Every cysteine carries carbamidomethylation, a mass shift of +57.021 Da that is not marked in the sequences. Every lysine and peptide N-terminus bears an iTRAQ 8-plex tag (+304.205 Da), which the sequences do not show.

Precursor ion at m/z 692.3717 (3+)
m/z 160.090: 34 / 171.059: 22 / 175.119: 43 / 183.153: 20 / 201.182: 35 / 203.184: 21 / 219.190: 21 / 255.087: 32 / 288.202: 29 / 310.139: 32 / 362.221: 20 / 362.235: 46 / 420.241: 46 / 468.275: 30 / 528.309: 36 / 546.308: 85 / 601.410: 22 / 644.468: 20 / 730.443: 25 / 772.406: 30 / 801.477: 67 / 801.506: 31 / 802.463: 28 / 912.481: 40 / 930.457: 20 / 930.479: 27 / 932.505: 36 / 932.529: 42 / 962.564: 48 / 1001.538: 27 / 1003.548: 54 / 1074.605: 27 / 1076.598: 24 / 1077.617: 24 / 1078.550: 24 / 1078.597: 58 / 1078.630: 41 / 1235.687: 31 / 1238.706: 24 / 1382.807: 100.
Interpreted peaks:
b3	546.31
y7	801.48
y9	1003.55
b1	362.24
y1	175.12
y8	932.53
b7-H2O	912.48
b3-H2O	528.31
b5	772.41
y2	288.20
b7	930.48
y10	1074.61
b8	1001.54
y6	730.44
y5	601.41
Likeliest peptide: GPSPETGAAAMAESIIIR, near certain
Mods: only the fixed ones | Elemental formula: C82[13C]7H151N24[15N]O29S | Calculated monoisotopic mass: 2074.1035 Da | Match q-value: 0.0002 | Measured neutral mass: 2074.093 Da | Order taken from the database: P2-S3, P4-E5, T6-G7, S14-I16

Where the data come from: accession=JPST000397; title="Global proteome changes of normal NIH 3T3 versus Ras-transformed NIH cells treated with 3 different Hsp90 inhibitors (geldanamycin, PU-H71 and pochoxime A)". Organism: Mus musculus. Conditions of this sample: material: cultured fibroblast cells; time: 24 h treatment; medium: DMEM with 10% fetal bovine serum; mixed in run: normal NIH-3T3 and Ras-transformed NIH-3T3 cells treated with vehicle (DMSO), geldanamycin, PU-H71 or pochoxime A. Protease: trypsin. What were the spectra measured on? TripleTOF 5600.